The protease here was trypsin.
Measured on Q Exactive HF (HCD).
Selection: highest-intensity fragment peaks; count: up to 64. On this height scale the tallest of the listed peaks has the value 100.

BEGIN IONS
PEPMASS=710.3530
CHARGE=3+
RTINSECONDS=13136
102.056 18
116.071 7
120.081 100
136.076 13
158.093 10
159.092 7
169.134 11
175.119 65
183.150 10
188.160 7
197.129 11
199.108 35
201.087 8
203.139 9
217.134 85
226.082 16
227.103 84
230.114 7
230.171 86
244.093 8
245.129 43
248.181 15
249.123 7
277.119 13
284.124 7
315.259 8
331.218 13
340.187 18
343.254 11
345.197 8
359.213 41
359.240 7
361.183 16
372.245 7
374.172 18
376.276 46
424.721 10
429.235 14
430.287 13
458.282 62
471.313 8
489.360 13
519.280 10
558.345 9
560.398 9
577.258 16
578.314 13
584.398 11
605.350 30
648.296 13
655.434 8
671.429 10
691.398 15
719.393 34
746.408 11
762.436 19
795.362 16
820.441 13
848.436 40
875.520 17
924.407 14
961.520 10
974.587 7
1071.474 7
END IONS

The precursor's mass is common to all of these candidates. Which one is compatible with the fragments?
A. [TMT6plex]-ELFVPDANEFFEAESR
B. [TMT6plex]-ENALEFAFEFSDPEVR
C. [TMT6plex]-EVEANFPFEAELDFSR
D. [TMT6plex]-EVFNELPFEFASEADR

(D)
Matched b and y ions stand at 2 for A, 2 for B, 3 for C and 13 for D.

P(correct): 99%
Explained peaks: imm(E) 102.056; imm(F) 120.081; y1-NH3 158.093; y1 175.119; tag ion 230.171; a1 331.218; int(ELP) 340.187; b1 359.213; y3 361.183; int(PFE) 374.172; a2 430.287; b2 458.282; y5 577.258; b3 605.350; y6 648.296; a4 691.398; b4 719.393; y7 795.362; a5 820.441; b5 848.436; y8 924.407; b6 961.520; y9 1071.474